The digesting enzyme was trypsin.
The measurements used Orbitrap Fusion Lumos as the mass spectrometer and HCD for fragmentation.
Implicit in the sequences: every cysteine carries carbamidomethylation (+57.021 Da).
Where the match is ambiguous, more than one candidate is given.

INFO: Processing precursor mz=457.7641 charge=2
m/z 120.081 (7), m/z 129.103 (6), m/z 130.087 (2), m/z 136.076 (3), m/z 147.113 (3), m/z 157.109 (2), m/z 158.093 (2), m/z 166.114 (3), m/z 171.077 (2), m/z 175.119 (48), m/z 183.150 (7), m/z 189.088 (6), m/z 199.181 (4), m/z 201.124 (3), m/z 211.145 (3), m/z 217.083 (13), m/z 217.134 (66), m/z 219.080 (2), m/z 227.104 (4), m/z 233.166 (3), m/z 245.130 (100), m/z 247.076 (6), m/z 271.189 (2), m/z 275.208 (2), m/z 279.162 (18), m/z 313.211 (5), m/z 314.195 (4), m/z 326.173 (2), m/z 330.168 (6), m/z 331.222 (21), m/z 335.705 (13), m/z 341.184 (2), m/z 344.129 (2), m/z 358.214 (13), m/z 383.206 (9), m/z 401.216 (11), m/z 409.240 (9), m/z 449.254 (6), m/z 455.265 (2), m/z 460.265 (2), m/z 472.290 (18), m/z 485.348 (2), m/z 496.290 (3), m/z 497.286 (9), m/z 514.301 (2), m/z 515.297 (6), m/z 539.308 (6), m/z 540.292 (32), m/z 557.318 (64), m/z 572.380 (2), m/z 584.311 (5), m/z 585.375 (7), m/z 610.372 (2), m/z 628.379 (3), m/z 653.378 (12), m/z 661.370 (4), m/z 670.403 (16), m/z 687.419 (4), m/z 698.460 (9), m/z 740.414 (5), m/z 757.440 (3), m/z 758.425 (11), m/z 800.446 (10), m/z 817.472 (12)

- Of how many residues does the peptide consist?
  7 amino acid residues.

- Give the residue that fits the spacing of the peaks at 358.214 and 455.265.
  For a gap of 97.051, the match is proline (P), with residue mass 97.053.

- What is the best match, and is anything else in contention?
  {"PFIPERR": "99%"}

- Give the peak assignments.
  {"y1": 175.119, "y2": 331.222, "y3": 460.265, "y4": 557.318, "y4^2": 279.162, "y5": 670.403, "y5^2": 335.705, "y6": 817.472, "y6^2": 409.240, "b2": 245.130, "b3": 358.214, "b4": 455.265, "b5": 584.311, "b6": 740.414, "y1-18": 157.109, "y1-17": 158.093, "y2-18": 313.211, "y2-17": 314.195, "y4-18": 539.308, "y4-17": 540.292, "y5-17": 653.378, "y6-17": 800.446, "a2": 217.134, "precursor-17^2": 449.254, "internal IP-28": 183.150, "internal IP": 211.145, "internal PE": 227.104, "internal PER": 383.206, "internal IPER": 496.290, "imm F": 120.081}

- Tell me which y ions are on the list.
  y1, y2, y3, y4, y5 and y6.

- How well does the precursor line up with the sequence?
  That is an error of +0.3 ppm, since the calculated m/z is 457.7640.

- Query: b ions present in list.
  b2, b3, b4, b5 and b6.